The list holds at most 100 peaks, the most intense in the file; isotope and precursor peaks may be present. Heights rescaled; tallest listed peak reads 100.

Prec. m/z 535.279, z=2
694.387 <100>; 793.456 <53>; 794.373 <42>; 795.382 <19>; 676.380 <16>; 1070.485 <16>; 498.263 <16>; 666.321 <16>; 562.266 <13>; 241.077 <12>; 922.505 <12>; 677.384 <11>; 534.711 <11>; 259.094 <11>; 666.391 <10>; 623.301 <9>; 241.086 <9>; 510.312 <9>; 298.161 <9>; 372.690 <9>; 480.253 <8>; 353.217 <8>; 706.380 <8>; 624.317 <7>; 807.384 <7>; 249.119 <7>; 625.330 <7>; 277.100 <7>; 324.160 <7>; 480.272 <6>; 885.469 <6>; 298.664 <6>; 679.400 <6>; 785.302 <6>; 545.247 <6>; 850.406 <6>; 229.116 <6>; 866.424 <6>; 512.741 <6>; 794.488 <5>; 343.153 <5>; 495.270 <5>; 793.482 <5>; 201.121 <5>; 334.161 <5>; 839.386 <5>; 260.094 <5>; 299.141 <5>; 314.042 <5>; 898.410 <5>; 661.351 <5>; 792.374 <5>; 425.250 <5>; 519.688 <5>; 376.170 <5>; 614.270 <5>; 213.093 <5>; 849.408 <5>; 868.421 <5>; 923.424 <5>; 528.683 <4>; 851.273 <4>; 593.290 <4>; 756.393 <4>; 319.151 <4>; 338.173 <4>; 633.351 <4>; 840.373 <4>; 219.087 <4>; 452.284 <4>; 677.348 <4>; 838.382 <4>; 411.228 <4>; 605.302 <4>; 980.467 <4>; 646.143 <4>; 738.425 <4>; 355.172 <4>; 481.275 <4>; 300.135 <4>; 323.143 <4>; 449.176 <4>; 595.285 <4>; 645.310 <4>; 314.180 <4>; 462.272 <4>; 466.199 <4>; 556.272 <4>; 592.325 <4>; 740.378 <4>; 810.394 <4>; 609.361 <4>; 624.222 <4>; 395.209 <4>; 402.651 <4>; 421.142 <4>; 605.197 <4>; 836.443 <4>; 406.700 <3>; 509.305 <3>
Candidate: NAKPSPVVEE (very high, 99%)
Modified residues: none | Formula: C46H76N12O17 | Bonds covered: 7 of 9 | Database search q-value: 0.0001 | Protein match: Multifunctional fatty acid oxidation complex subunit alpha FadJ (fadJ, A0A0H3CEI3) | Position in protein: 576-585 | Species: Caulobacter vibrioides | Observed mass: 1068.543 Da | Peptide ends: one end was not made by the enzyme
Annotated peaks:
y2-H2O 259.094
y2 277.100
b6++ 298.161
b6++ isotope 298.664
b3 314.180
y3 376.170
b4 411.228
b5-H2O 480.253
b5 498.263
a7 666.391
b7-H2O 676.380
b7-NH3 677.348
b7-H2O isotope 677.384
b7 694.387
b8 793.456
b9 922.505

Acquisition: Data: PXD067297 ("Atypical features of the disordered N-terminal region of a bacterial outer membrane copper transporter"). Species: Caulobacter vibrioides NA1000. Experimental condition: strain: NA1000; medium: PYE. Proteins were digested with trypsin. Measured on timsTOF Pro.